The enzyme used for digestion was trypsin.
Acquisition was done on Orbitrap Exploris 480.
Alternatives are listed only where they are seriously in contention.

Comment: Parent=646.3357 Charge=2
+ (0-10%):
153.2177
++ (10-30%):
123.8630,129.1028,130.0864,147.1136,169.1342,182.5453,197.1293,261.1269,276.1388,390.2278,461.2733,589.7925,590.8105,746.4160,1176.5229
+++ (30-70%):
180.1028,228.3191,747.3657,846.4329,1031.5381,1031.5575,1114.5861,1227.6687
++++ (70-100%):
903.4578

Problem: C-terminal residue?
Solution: The residue is lysine (K).

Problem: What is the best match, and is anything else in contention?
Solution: IM(ox)KGVGNDAGSVK, firm

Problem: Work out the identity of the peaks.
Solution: 129.1028 -> y1-H2O, 130.0864 -> y1-NH3, 147.1136 -> y1, 197.1293 -> b2-CH4SO, 261.1269 -> b2, 276.1388 -> internal-M(ox)K, 461.2733 -> y5, 589.7925 -> y12(2+), 747.3657 -> y8, 846.4329 -> y9, 903.4578 -> y10, 1031.5575 -> y11, 1114.5861 -> y12-CH4SO

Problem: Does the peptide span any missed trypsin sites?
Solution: 1; cleavage was missed after K3.

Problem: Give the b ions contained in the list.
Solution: b2.

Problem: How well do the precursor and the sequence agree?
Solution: Theory gives m/z 646.3374; the error is then -2.6 ppm.

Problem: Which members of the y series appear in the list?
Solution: y1, y5, y8, y9, y10, y11 and y12.